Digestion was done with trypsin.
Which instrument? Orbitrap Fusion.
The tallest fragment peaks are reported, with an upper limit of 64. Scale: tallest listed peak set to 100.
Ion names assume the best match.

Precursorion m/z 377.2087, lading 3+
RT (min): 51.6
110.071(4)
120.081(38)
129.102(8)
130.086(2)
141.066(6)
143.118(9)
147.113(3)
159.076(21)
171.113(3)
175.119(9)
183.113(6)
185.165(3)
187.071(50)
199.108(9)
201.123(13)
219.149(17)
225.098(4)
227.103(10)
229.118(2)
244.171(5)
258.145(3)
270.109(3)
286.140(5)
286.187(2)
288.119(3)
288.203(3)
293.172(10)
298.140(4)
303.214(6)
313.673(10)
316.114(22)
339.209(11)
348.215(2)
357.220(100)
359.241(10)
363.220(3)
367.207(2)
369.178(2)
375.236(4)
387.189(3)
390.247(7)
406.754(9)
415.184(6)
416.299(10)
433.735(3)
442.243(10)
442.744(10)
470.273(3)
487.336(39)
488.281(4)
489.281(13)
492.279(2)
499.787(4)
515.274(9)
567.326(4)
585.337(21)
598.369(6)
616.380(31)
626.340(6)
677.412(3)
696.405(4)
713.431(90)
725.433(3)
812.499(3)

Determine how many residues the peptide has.
It has 10 residues.

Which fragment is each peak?
175.119 y1 +R, 375.236 y3 +TV, 489.281 y4 +N, 626.340 y5 +H, 313.673 y5(2+), 442.243 y8(2+) +GLS, 219.149 a2, 258.145 internal GLS, 110.071 imm(H), 120.081 imm(F), 442.744 y8(2+) 13C

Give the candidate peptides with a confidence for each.
FVGLSHNTVR
Confidence in the match: near certain
Next best: none close